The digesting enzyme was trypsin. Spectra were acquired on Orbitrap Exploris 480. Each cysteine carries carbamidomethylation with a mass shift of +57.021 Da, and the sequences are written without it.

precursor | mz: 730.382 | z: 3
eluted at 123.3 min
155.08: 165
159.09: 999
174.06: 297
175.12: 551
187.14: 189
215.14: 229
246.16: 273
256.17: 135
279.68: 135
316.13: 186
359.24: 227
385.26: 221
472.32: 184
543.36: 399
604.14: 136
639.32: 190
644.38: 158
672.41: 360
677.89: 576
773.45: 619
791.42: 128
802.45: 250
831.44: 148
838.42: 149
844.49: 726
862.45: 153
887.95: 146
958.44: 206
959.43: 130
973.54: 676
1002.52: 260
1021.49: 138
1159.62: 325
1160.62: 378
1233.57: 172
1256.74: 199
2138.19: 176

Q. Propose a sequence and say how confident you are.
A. LTSDMAVAAGLWEATEALLAR (prob. 99%)

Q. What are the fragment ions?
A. y1 = 175.12, y2 = 246.16, y3 = 359.24, y4 = 472.32, y5 = 543.36, y6 = 672.41, y7 = 773.45, y8 = 844.49, y9 = 973.54, y10 = 1159.62, b2 = 215.14, a2 = 187.14, int(WE) = 316.13, imm(W) = 159.09, y10 iso1 = 1160.62

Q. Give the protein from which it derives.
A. Uncharacterized protein (CHLRE_12g556750v5, A0A2K3D5S5), residues 307 to 327.